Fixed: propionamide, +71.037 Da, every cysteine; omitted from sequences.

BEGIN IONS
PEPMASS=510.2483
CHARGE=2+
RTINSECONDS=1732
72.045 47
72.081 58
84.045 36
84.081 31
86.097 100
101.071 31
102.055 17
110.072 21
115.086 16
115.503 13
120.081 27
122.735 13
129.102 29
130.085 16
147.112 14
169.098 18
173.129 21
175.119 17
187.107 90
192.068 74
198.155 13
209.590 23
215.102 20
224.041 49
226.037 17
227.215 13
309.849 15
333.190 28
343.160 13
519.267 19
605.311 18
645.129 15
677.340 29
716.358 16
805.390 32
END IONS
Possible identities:
* DVQSAWGTR: 98%
Modifications: none; Monoisotopic mass: 1018.4832 Da; Error: -1.1 ppm; Intensity explained: 37%; Bond coverage: 5 of 8; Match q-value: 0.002; Order not shown by the fragments: D1-V2, S4-A5, G7-T8
Ion assignments:
72.081,Imm-V
84.045,Imm-Q-NH3
101.071,Imm-Q
175.119,y(1)
187.107,a(2)
215.102,b(2)
333.190,y(3)
343.160,b(3)
519.267,y(4)
677.340,y(6)
805.390,y(7)

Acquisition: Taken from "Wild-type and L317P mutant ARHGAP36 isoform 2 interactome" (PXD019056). Sample source (organism): Mus musculus. The sample: strain: NIH-3T3; material: fibroblast cells; treatment: retroviral transduction of ARHGAP36-LAP; time: 24 hours after transduction; medium: DMEM with 10% calf serum; extract: LAP tandem affinity purification (anti-GFP and S-protein beads), on-bead digest. Enzymatic digestion was performed using trypsin.